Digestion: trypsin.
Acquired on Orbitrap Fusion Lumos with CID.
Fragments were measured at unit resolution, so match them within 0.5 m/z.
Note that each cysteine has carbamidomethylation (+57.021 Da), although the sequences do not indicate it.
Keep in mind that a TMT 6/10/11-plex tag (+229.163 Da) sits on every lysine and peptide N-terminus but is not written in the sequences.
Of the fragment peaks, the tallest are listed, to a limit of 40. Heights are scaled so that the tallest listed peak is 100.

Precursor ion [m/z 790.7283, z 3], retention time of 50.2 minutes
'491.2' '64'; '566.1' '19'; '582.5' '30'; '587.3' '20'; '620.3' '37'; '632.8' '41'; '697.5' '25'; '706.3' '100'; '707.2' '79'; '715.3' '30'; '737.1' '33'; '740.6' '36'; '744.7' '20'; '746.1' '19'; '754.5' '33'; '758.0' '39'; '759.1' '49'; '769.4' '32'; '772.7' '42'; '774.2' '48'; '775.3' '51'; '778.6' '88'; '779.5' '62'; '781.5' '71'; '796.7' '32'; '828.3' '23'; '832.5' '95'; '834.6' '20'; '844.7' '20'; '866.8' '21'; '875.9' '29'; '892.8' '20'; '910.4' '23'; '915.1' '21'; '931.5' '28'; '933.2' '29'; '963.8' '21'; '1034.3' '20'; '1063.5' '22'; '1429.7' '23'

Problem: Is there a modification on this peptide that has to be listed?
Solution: Yes, the peptide has oxidation on M6.

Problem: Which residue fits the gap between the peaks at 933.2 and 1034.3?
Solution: gap=101.1; residue=threonine (T); residue mass=101.0

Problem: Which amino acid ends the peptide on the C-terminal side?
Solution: Lysine (K)

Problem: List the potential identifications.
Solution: AGSNVM[+15.9949]QTFTFYASEDK, confident

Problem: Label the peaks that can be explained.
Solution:
| m/z | ion |
|---|---|
| 706.3 | b11-H2O++ |
| 832.5 | b13++ |
| 778.6 | y5 |
| 491.2 | y2 |
| 632.8 | b10-H2O++ |
| 620.3 | y3 |
| 796.7 | b12++ |
| 582.5 | b9-H2O++ |
| 715.3 | b11++ |
| 875.9 | b14++ |
| 933.2 | b7 |
| 931.5 | b15-H2O++ |
| 1429.7 | b11 |
| 963.8 | y14++ |
| 866.8 | b14-H2O++ |
| 1034.3 | b8 |

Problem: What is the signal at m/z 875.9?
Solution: For m/z 875.9, the assignment is b14++: the first 14 residues (AGSNVMQTFTFYAS), charge 2+.

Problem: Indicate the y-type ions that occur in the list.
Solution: y2, y3, y5 and y14.

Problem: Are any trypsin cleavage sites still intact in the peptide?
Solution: None.